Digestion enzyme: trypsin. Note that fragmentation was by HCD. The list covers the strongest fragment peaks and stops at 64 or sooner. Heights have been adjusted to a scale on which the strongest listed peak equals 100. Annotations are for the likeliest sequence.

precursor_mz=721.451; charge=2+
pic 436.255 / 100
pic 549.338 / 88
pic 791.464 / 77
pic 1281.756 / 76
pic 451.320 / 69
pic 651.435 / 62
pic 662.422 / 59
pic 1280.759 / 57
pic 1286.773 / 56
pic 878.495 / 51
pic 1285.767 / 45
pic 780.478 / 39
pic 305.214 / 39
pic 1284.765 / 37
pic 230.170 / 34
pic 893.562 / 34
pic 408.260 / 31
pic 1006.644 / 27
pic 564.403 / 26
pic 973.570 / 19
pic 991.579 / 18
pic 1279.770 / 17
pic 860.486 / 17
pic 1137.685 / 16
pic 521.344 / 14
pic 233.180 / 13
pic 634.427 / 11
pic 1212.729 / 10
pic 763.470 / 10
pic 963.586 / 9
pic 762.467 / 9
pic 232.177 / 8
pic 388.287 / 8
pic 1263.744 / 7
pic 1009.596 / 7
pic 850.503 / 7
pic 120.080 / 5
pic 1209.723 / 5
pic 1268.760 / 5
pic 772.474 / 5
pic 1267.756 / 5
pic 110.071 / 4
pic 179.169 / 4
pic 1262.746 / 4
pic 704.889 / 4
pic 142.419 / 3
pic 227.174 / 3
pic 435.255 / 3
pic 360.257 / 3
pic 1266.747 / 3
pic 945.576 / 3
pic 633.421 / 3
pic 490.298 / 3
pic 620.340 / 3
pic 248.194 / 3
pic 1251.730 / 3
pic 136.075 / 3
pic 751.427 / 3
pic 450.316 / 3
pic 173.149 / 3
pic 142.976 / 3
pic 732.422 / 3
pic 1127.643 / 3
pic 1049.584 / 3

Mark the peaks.
451.320: y1 | 564.403: y2 | 651.435: y3 | 780.478: y4 | 893.562: y5 | 1006.644: y6 | 436.255: b1 | 549.338: b2 | 662.422: b3 | 791.464: b4 | 878.495: b5 | 991.579: b6 | 633.421: y3-H2O | 762.467: y4-H2O | 860.486: b5-H2O | 973.570: b6-H2O | 408.260: a1 | 521.344: a2 | 634.427: a3 | 763.470: a4 | 850.503: a5 | 963.586: a6 | 227.174: LL internal | 305.214: intact tag

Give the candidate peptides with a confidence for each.
#1 (+304.21)-MLLESLK(+304.21) - high

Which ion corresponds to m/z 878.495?
You are looking at b5 at m/z 878.495, which corresponds to the first 5 residues (MLLES), charge 1+.

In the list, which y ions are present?
y1, y2, y3, y4, y5 and y6.